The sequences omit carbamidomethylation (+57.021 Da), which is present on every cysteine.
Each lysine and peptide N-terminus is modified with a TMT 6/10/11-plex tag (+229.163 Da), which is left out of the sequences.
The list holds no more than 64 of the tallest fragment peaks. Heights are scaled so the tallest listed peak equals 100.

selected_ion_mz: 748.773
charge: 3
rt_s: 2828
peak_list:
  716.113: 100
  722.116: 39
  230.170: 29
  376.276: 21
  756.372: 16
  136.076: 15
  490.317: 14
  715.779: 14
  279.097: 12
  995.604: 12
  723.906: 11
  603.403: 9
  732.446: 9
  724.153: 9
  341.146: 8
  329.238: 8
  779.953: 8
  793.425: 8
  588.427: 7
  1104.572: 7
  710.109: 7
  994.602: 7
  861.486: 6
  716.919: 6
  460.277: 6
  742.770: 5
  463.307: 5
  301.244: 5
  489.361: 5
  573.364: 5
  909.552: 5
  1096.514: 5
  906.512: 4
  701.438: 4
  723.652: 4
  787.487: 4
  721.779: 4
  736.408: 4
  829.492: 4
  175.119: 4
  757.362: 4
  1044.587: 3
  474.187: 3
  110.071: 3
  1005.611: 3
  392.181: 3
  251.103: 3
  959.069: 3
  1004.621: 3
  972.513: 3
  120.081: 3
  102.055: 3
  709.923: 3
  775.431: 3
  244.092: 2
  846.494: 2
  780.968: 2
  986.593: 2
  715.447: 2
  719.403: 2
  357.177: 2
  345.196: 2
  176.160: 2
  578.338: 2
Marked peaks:
ion	m/z
y1 +K	376.276
y2 +I	489.361
y3 +V	588.427
b1 +V	329.238
b2 +M	460.277
b3 +L	573.364
b6 +TTA	846.494
b10^2+	709.923
y12-98^2+	787.487
y14-98^2+	909.552
b12-98^2+	779.953
b13-98^2+	829.492
a1	301.244
prec-98^3+	716.113
prec-18^3+	742.770
tag ion	230.170
Proposed peptides:
  VMLTTAGGTKGT(ph)VIK, probability 80%
  VMLTTAGGT(ph)KGTVIK, probability 15%
Localization is not certain.
From protein: Unconventional myosin-VI (Myo6, Q64331); Position in protein: 394-408; Organism: Mus musculus

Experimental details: The sample analysed here came from Mus musculus. The sample: material: liver; extract: phosphopeptides (IMAC enrichment). Cleavage enzyme: trypsin. Acquisition: HCD on Q Exactive Plus.